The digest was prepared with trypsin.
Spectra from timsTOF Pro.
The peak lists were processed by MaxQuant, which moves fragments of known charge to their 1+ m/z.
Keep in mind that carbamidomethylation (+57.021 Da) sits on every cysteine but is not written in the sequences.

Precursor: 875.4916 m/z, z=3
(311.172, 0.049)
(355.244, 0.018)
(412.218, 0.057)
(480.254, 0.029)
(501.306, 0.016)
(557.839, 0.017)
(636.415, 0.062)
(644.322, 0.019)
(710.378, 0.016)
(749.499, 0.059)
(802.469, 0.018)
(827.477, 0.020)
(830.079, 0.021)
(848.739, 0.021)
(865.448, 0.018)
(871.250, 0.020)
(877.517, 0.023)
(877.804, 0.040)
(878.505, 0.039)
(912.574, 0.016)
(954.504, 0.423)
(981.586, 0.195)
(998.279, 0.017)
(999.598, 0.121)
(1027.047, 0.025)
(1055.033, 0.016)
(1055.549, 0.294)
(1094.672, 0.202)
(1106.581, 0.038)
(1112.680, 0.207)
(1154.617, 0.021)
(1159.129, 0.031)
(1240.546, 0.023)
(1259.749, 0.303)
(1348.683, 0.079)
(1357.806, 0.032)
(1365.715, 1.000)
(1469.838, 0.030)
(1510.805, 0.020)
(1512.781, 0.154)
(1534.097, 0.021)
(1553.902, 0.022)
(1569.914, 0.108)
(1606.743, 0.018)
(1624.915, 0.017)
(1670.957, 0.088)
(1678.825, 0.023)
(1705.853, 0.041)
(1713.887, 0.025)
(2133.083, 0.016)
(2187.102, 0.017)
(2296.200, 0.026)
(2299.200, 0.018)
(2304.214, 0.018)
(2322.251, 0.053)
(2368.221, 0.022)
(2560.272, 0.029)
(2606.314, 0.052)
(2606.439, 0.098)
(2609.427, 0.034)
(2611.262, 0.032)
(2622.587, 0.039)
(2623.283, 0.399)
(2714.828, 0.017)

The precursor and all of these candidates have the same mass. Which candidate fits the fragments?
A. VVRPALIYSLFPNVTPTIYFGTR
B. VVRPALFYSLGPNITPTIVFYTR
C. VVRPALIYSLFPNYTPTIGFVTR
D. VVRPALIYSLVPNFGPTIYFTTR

A, sequence VVRPALIYSLFPNVTPTIYFGTR.

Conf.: very strong
Peak identities: 311.17 [PNV internal]; 355.24 [b3]; 412.22 [PNVT internal]; 480.25 [y4]; 636.42 [b6]; 749.50 [b7]; 827.48 [b15-NH3(2+)]; 954.50 [y8]; 981.59 [b9-H2O]; 999.60 [b9]; 1055.55 [y9]; 1094.67 [b10-H2O]; 1112.68 [b10]; 1154.62 [y10]; 1259.75 [b11]; 1348.68 [y12-NH3]; 1365.72 [y12]; 1512.78 [y13]; 1569.91 [b14]; 1670.96 [b15]